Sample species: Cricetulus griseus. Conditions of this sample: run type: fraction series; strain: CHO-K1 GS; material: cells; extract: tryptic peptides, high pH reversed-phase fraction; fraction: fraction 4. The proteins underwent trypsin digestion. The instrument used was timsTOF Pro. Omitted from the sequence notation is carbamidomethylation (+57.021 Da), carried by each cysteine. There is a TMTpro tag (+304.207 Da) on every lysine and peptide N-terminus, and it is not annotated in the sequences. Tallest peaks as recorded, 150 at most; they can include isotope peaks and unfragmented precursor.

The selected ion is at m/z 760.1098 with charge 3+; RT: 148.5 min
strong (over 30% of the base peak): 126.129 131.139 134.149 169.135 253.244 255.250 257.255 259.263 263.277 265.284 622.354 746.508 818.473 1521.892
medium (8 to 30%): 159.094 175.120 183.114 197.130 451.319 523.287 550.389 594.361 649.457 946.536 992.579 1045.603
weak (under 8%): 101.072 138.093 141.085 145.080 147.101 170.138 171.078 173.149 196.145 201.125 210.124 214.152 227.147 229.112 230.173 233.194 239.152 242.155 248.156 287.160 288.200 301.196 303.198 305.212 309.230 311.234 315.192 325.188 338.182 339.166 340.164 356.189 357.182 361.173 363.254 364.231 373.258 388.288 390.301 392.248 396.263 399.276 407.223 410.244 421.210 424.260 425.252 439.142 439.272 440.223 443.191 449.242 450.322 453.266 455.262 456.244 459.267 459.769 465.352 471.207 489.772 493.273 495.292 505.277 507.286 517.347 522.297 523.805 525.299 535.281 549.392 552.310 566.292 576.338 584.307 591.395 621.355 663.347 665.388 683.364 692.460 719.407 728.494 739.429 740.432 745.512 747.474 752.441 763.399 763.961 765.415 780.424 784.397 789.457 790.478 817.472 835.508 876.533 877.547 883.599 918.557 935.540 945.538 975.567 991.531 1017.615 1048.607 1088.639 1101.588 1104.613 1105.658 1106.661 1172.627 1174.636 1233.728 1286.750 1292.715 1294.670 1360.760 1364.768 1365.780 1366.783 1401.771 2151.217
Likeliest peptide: SMVPVQVQLDMPVVK (high, 99%)
Calculated monoisotopic mass: 2277.3086 Da
Precursor error: -0.4 ppm
Backbone bonds with an ion: 14 of 14
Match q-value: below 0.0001
Precursor neutral mass: 2277.308 Da
Order not fixed by the main ion series: none
Peak annotations:
622.354	b3
746.508	y4
134.149	tag reporter
131.139	tag reporter
126.129	tag reporter
818.473	b5
946.536	b6
550.389	y2
523.287	b2
451.319	y1
649.457	y3
594.361	a3
992.579	y6
1045.603	b7
325.188	internal-PVQ
877.547	y5
101.072	Imm-Q
719.407	b4
790.478	a5
1105.658	y7
552.310	internal-PVQVQ
392.248	b1
495.292	a2
455.262	internal-VQVQ
1286.750	b9
305.212	intact tag
456.244	internal-VQLD
1233.728	y8
728.494	y4-H2O
505.277	b2-H2O
1017.615	a7
1088.639	y7-NH3
1106.661	y7 13C
1401.771	b10